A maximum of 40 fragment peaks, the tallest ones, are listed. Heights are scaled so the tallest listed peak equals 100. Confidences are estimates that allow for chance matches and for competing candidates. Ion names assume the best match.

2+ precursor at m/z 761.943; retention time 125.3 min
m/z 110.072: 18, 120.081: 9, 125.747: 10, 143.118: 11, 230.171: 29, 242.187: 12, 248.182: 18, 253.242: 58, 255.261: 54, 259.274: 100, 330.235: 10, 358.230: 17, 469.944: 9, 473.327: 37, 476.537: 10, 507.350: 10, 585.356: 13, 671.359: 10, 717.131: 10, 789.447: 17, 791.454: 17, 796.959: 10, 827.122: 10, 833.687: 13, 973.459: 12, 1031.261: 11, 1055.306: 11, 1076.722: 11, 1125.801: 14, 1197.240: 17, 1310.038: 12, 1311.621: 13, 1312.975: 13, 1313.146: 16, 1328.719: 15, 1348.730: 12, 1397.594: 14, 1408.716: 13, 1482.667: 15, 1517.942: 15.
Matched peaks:
120.08 imm(F)
230.17 cleaved tag
330.24 a2
358.23 b2
473.33 y2
585.36 b4
789.45 b6
791.45 y5
First choice: [TMT6plex]-GAVQFGFNPK[TMT6plex] (prob. 99%)
Modified residues: a TMT 6/10/11-plex tag on the N-terminus and a TMT 6/10/11-plex tag on K10
Chemical formula: C66[13C]8H113N15[15N]2O17
Monoisotopic mass: 1521.8709 Da
Explained intensity: 20%
Cleavages seen: 5 of 9
Observed mass: 1521.871 Da

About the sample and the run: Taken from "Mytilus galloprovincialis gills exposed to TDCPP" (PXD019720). In terms of species, the sample is from Mytilus galloprovincialis. The sample: run type: fraction series; material: gills; mixed conditions: control, solvent control (acetone) and TDCPP 10 µg/L at 7 and 28 days; extract: high pH reversed-phase peptide fraction; fraction: fraction 8. enzyme=trypsin. MS used: LTQ Orbitrap Elite.